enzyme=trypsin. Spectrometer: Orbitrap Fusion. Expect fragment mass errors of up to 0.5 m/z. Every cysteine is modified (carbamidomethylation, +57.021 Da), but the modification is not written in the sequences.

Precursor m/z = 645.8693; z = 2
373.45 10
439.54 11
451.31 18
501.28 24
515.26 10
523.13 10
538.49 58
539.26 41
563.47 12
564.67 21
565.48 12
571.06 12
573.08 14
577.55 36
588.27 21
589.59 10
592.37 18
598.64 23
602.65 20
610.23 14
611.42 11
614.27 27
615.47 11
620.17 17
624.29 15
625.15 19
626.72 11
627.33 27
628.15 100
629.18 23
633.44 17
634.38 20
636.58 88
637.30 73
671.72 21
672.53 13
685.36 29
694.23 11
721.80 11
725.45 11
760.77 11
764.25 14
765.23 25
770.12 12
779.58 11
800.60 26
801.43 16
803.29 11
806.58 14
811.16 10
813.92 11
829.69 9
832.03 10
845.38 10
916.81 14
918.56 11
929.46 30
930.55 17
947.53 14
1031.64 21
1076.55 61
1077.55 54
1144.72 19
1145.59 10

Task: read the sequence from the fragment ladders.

Converting the precursor at m/z 645.8693 (2+) to neutral mass gives 1289.724 Da.

Start at 19.018 (water plus a proton) and follow the y series from the C-terminus:
y(n) 373.45: +354.43 = a gap of unknown composition
y(n) 501.28: +127.83 = K/Q
y(n) 614.27: +112.99 = L/I
y(n) 800.60: +186.33 = a gap that could be W, or A + D, or E + G, or S + V
y(n) 929.46: +128.86 = E
y(n) 1076.55: +147.09 = F
Last y -> MH+ (whole peptide): 214.18 = a gap that could be D + V, or L/I + T

b ladder, read from the N-terminal end, beginning with a proton (1.007):
b(n) 620.17: +619.16 = a gap of unknown composition
b(n) 918.56: +298.39 = a gap of unknown composition
b(n) 1031.64: +113.08 = L/I
b(n) 1144.72: +113.08 = L/I
(MH+ - H2O) less the final b ion: 128.00 = K/Q

The complement of y 800.60 lies 129.03 from b 620.17: E
The complement of y 614.27 lies 57.30 from b 620.17: G

The steps fix [gap 214.18]FEEGL(K/Q)LL(K/Q), where a mass stands for residues that they leave open. L = Leu or Ile.

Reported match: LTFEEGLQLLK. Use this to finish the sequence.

LT weighs 214.132, for the gap of 214.18.
Whole peptide: calculated 1289.723 Da, measured 1289.724.

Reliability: 0.99
Interpreted peaks: 373.45 (y3), 501.28 (y4), 614.27 (y5), 800.60 (y7), 929.46 (y8), 1076.55 (y9), 589.59 (y10^2), 620.17 (b5), 918.56 (b8), 1031.64 (b9), 1144.72 (b10), 636.58 (prec-H2O^2), 615.47 (y5 13C), 801.43 (y7 13C), 930.55 (y8 13C), 1145.59 (b10 13C)